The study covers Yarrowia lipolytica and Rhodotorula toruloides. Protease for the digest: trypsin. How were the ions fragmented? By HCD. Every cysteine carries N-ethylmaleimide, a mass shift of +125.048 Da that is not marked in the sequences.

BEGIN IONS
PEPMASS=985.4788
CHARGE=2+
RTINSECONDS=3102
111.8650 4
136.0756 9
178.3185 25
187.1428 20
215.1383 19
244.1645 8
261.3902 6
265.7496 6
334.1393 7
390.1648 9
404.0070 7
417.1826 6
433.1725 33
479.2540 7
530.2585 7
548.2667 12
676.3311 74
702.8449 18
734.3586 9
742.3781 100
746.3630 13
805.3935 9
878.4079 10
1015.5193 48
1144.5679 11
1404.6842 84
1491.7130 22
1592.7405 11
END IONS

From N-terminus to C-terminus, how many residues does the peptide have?
It has 17 residues.

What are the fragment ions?
- y6, 734.3586
- y7, 805.3935
- y9, 1015.5193
- y10, 1144.5679
- y12, 1404.6842
- y12^2, 702.8449
- y13, 1491.7130
- y13^2, 746.3630
- y14, 1592.7405
- y15^2, 878.4079
- b2, 215.1383
- b4, 479.2540
- b5-18, 548.2667
- a2, 187.1428
- int PYE, 390.1648
- immonium Y, 136.0756

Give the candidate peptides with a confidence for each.
TIYTSPYEPIAASEYHK [very strong]

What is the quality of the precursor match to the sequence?
The error is -2.0 ppm relative to the theoretical m/z of 985.4807.

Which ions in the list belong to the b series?
b2 and b4.

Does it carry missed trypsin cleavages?
Count: 0.

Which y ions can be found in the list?
y6, y7, y9, y10, y12, y13, y14 and y15.